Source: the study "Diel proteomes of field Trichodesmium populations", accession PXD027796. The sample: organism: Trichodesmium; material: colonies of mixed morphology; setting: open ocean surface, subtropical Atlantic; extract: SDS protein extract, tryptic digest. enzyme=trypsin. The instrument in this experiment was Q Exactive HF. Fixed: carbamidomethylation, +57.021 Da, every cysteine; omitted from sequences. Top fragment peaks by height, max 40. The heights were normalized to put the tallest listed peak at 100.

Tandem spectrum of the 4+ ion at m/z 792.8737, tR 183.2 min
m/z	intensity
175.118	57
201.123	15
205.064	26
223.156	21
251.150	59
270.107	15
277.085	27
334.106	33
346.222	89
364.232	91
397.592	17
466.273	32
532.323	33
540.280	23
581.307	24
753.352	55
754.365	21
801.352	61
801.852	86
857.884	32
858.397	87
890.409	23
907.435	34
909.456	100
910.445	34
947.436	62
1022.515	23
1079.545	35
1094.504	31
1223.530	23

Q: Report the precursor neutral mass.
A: The neutral mass is 3167.466 Da, from (m/z − 1.00728) × 4.

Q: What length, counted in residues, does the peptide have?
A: Number of residues: 28.

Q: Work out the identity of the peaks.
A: 175.12 y(1)+ | 466.27 y(3)+ | 581.31 y(4)+ | 753.35 y(6)+ | 890.41 y(7)+ | 947.44 y(8)+ | 1094.50 y(9)+ | 1223.53 y(10)+ | 801.35 y(14)++ | 857.88 y(15)++ | 907.44 y(16)++ | 251.15 b(2)+ | 364.23 b(3)+ | 532.32 b(5)+ | 909.46 b(8)+ | 1022.52 b(9)+ | 1079.55 b(10)+ | 540.28 b(10)++ | 346.22 b(3)-H2O+ | 223.16 a(2)+ | 205.06 internal GM(+15.99) | 277.09 internal M(+15.99)E | 334.11 internal GM(+15.99)E | 801.85 y(14)++ isotope

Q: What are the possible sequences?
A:
1. HIIPAFDDLGM(+15.99)EVIGTGYEFGHGDDYKR (99%)

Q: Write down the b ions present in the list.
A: b2, b3, b5, b8, b9 and b10.